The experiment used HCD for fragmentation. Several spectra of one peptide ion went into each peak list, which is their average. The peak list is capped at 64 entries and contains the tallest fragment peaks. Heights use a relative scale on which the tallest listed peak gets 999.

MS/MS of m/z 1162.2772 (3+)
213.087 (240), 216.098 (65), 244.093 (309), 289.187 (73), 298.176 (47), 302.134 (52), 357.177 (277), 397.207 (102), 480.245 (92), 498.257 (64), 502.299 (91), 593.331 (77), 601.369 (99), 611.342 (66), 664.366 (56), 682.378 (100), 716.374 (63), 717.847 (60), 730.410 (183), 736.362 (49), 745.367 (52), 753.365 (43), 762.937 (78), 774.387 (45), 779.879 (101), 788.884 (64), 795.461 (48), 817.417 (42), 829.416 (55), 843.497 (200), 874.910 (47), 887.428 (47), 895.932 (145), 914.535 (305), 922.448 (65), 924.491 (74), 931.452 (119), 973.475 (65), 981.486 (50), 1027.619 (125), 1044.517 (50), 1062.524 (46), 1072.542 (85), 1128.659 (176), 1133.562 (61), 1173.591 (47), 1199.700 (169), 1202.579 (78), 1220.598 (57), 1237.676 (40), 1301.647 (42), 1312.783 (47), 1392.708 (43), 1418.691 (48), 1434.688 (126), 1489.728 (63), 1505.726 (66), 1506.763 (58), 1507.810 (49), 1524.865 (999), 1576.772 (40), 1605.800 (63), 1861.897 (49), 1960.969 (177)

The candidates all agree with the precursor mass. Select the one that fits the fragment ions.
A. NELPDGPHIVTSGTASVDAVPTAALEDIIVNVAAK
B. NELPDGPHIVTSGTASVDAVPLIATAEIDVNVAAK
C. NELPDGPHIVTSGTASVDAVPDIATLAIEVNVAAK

C
Matched ions (b and y): 19 for A, 20 for B and 26 for C.

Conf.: 99%
Explained peaks: [(213.087, "internal-PD"), (216.098, "a2+"), (244.093, "b2+"), (289.187, "y3+"), (302.134, "internal-SVD"), (357.177, "b3+"), (397.207, "internal-PDIA"), (498.257, "internal-PDIAT"), (502.299, "y5+"), (601.369, "y6+"), (611.342, "internal-PDIATL"), (730.410, "y7+"), (736.362, "b15-H2O++"), (745.367, "b15++"), (762.937, "y15++"), (779.879, "b16-H2O++"), (788.884, "b16++"), (829.416, "b17-H2O++"), (843.497, "y8+"), (895.932, "b18++"), (914.535, "y9+"), (922.448, "b19-H2O++"), (931.452, "b19++"), (973.475, "b9+"), (1027.619, "y10+"), (1072.542, "b10+"), (1128.659, "y11+"), (1173.591, "b11+"), (1199.700, "y12+"), (1220.598, "b25-H2O++"), (1312.783, "y13+"), (1418.691, "b14+"), (1489.728, "b15+"), (1524.865, "y15+"), (1576.772, "b16+"), (1861.897, "b19+"), (1960.969, "b20+")]